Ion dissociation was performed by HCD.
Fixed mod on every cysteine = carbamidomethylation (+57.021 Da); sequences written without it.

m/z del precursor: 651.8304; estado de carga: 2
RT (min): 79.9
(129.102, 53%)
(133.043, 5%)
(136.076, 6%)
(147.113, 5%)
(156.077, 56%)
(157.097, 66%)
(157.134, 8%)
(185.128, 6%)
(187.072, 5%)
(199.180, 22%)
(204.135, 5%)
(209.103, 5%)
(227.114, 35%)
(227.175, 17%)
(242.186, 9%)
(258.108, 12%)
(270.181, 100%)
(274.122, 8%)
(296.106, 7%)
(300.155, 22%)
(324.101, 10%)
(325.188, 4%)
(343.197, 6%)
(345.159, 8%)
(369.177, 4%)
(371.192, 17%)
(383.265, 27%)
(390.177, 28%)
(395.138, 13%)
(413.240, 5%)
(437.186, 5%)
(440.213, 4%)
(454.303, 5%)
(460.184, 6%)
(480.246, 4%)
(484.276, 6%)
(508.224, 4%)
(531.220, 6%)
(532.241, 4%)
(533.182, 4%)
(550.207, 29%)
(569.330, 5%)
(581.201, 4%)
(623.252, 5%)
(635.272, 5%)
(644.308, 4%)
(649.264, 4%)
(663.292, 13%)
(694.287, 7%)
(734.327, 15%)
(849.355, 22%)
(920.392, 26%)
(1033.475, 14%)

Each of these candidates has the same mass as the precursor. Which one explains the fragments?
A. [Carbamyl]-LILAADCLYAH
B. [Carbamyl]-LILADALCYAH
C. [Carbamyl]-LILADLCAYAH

B.

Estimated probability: 0.99
Peak annotations:
  270.181 b2
  157.097 b1
  156.077 y1
  129.102 a1
  227.114 y2
  550.207 y4
  390.177 y3
  383.265 b3
  920.392 y8
  199.180 internal IL-CO
  849.355 y7
  300.155 internal LAD
  227.175 internal IL
  371.192 internal LADA
  734.327 y6
  1033.475 y9
  663.292 y5
  395.138 internal CYA
  258.108 internal ADA
  324.101 internal CY
  242.186 a2
  157.134 internal LA-CO
  345.159 internal ALC
  274.122 internal LC
  296.106 internal CY-CO
  136.076 immonium Y
  460.184 internal DALC
  185.128 internal LA
  454.303 b4
  437.186 internal LCY
  209.103 y2-H2O
  133.043 immonium C(cam)
  569.330 b5
  187.072 internal AD
  413.240 internal ILAD
  508.224 internal ALCY